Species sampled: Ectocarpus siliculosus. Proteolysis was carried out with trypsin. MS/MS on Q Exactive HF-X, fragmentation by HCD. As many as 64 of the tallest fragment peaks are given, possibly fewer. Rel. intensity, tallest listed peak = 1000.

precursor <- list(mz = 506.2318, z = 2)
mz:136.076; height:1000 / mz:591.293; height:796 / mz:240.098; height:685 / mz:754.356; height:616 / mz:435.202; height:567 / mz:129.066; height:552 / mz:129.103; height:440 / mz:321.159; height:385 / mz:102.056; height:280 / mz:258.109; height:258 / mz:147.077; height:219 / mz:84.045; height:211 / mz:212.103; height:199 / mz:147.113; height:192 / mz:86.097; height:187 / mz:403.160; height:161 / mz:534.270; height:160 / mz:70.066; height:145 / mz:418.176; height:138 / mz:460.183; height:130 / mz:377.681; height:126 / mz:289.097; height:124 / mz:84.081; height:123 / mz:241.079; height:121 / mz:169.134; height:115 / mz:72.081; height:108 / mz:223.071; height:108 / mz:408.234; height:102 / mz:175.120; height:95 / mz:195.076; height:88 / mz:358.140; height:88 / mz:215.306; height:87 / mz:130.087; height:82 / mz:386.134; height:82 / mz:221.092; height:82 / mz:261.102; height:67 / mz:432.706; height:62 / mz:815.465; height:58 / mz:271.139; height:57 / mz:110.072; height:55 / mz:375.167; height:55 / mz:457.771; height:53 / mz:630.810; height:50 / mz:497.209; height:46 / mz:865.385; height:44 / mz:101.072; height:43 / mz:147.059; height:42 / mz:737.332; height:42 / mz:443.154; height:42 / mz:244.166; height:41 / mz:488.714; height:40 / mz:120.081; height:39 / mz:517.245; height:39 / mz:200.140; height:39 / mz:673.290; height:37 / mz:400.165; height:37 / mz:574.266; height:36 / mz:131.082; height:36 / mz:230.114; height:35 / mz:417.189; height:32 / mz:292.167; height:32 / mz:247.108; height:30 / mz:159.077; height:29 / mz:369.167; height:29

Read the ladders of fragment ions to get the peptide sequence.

With a charge of 2+, the precursor at m/z 506.2318 amounts to 1010.449 Da as a neutral molecule.

From a start of water plus a proton (19.018), the y ions read from the C-terminal end:
y1 147.113: +128.095 = K
y 321.159: +174.046 = tentatively S + S
y 435.202: +114.043 = N
y 534.270: +99.068 = V
y 591.293: +57.023 = G
y 754.356: +163.063 = Y
Spacing between the final y ion and MH+: 257.10 = maybe A + W, or C(+57.02) + P, or E + Q; order not shown

So far the sequence reads {257.10}YGVN{174.046}K, with masses in place of the unread parts.

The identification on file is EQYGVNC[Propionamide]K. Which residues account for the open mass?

EQ weighs 257.101, for the gap of 257.10.
C[Propionamide] weighs 174.046, for the gap of 174.046.
Peptide mass: 1010.449 Da (calculated).

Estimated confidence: 90%
Fragment ions:
147.113 → y1
321.159 → y2
435.202 → y3
534.270 → y4
591.293 → y5
754.356 → y6
377.681 → y6^2
258.109 → b2
129.103 → y1-H2O
130.087 → y1-NH3
417.189 → y3-H2O
418.176 → y3-NH3
517.245 → y4-NH3
574.266 → y5-NH3
737.332 → y6-NH3
369.167 → y6-NH3^2
865.385 → y7-NH3
240.098 → b2-H2O
241.079 → b2-NH3
403.160 → b3-H2O
460.183 → b4-H2O
673.290 → b6-H2O
102.056 → a1
230.114 → a2
221.092 → int YG
261.102 → int NC[Propionamide]-CO
271.139 → int GVN
289.097 → int NC[Propionamide]
72.081 → immonium V
84.045 → immonium E-H2O
84.081 → immonium K-NH3
101.072 → immonium Q
136.076 → immonium Y